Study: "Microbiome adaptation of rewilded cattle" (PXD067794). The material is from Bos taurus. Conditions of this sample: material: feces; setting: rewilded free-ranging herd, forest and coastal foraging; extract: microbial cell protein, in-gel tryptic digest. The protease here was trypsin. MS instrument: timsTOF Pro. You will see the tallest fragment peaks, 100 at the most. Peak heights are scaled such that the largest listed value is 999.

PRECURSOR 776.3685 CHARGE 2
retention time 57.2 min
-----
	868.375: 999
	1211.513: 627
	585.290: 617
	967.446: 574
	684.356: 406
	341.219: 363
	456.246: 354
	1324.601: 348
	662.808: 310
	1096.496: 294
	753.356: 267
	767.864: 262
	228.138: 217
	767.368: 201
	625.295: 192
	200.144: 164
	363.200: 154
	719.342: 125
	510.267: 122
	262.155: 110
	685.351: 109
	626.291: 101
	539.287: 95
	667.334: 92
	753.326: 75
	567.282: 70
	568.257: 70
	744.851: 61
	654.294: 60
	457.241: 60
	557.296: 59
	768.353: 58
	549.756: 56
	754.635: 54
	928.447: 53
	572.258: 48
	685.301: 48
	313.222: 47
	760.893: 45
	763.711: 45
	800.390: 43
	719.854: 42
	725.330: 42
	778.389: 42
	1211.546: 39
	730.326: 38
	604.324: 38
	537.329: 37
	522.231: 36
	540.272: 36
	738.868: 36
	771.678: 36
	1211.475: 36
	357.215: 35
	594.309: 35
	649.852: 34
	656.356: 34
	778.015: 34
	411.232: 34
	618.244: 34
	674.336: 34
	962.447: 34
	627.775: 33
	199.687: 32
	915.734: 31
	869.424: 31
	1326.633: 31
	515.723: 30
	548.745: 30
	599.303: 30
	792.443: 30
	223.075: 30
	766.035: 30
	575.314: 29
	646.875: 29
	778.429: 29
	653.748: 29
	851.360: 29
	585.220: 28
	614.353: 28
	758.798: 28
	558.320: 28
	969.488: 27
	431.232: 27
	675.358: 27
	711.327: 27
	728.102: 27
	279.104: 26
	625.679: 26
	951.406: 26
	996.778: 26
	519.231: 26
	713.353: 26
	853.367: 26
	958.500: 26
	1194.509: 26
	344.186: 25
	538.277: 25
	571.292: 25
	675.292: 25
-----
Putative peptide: (cam)-GLIDEVDQDFTSR
Estimated probability: 90%
PTMs: carbamidomethylation on the N-terminus
Calculated monoisotopic mass: 1550.7213 Da
Precursor error: +0.8 ppm
Share of listed intensity explained: 69%
Backbone bonds with an ion: 11 of 12
Protein's organism: Bos taurus
Order not shown by the fragments: S12-R13
Interpreted peaks:
* 262.155 = y2
* 363.200 = y3
* 510.267 = y4
* 625.295 = y5
* 753.356 = y6
* 868.375 = y7
* 967.446 = y8
* 1096.496 = y9
* 548.745 = y9^2
* 1211.513 = y10
* 1324.601 = y11
* 662.808 = y11^2
* 719.342 = y12^2
* 228.138 = b2
* 341.219 = b3
* 456.246 = b4
* 585.290 = b5
* 684.356 = b6
* 851.360 = y7-NH3
* 1194.509 = y10-NH3
* 654.294 = y11-NH3^2
* 567.282 = b5-H2O
* 313.222 = a3
* 557.296 = a5
* 767.368 = prec-H2O^2
* 767.864 = prec-NH3^2